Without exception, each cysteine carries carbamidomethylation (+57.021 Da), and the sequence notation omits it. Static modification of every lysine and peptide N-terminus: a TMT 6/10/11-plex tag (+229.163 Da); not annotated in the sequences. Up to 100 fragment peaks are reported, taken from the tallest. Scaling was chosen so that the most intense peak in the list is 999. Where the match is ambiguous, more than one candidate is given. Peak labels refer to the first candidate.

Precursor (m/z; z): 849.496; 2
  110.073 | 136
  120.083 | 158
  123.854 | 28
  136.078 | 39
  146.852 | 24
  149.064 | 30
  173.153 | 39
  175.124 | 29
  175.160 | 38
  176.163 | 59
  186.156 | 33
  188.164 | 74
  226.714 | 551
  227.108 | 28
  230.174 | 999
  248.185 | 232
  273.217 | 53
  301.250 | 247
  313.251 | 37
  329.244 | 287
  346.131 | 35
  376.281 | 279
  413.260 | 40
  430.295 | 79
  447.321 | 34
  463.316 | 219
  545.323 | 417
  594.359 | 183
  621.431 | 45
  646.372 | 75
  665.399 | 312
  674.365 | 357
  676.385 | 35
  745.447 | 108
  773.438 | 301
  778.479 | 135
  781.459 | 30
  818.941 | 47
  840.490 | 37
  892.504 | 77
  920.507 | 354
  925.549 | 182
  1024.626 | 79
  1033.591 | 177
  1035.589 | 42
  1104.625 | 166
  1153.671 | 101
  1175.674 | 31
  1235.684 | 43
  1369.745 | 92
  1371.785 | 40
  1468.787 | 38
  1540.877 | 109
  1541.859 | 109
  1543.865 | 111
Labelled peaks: 376.281 is y1, 463.316 is y2, 594.359 is y3, 665.399 is y4, 778.479 is y5, 925.549 is y6, 1024.626 is y7, 1153.671 is y8, 1369.745 is y10, 329.244 is b1, 430.295 is b2, 545.323 is b3, 674.365 is b4, 773.438 is b5, 920.507 is b6, 1033.591 is b7, 1104.625 is b8, 1235.684 is b9, 301.250 is a1, 646.372 is a4, 745.447 is a5, 892.504 is a6, 840.490 is prec-H2O^2+, 346.131 is TDE internal, 120.083 is Imm-F, 230.174 is cleaved tag
Interpretation: VTDEVFIAMSK (prob. 99%)
Bond coverage: 10 of 10
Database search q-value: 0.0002
Observed mass: 1696.977 Da

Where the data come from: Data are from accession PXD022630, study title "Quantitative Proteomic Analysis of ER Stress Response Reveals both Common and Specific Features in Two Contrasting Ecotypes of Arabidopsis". Sample from Arabidopsis thaliana. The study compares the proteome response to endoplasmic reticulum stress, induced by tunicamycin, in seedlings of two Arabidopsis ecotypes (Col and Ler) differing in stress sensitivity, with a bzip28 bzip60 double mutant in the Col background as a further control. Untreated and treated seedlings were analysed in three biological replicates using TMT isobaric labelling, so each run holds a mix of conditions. Conditions of this sample: material: whole seedlings. The digest was prepared with trypsin. Fragmentation was carried out by HCD, with Q Exactive as the instrument.